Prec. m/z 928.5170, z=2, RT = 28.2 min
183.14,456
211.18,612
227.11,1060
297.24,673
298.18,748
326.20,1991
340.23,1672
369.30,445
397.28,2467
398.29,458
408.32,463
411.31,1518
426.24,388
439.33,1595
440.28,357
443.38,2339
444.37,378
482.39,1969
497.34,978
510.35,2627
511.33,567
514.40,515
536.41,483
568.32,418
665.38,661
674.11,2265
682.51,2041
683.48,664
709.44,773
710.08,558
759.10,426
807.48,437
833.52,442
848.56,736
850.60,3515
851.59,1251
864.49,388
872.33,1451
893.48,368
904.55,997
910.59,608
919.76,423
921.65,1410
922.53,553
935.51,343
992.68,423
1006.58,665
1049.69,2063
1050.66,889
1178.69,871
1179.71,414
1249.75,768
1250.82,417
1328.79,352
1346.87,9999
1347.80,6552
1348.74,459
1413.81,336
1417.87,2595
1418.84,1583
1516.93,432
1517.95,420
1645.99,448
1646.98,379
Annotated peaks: 443.38: y4, 514.40: y5, 682.51: y7, 850.60: y9, 921.65: y10, 992.68: y11, 1049.69: y12, 1178.69: y13, 1249.75: y14, 1346.87: y15, 674.11: y15^2, 1417.87: y16, 709.44: y16^2, 1516.93: y17, 759.10: y17^2, 1645.99: y18, 872.33: y19^2, 211.18: b2, 340.23: b3, 439.33: b4, 510.35: b5, 807.48: b8, 864.49: b9, 935.51: b10, 1006.58: b11, 1413.81: b16, 833.52: y9-NH3, 904.55: y10-NH3, 1328.79: y15-H2O, 183.14: a2, 411.31: a4, 482.39: a5, 919.76: precursor-H2O^2, 440.28: b4 13C, 444.37: y4 13C, 511.33: b5 13C, 683.48: y7 13C, 851.59: y9 13C, 922.53: y10 13C, 1050.66: y12 13C, 1179.71: y13 13C, 1250.82: y14 13C, 1347.80: y15 13C, 1418.84: y16 13C, 1517.95: y17 13C, 1646.98: y18 13C
Candidate peptides:
  LPEVAPAEGAAPAPAAPAKK	confident
Calculated mass: 1855.0203 Da; Precursor error: -0.5 ppm; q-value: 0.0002; Residues whose order the peaks leave open: P12-A13, P14-A15, P17-K20

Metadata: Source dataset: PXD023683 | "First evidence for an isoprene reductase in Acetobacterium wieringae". Conditions of this sample: organism: enrichment culture (Acetobacterium wieringae and Comamonas sp.); material: cells; medium: H2/bicarbonate minimal medium; treatment: no isoprene; time: 10 days. Proteolysis: trypsin. Mass spectrometer Orbitrap Fusion Lumos, fragmentation HCD. Low-resolution MS/MS; allow 0.5 m/z on fragment masses.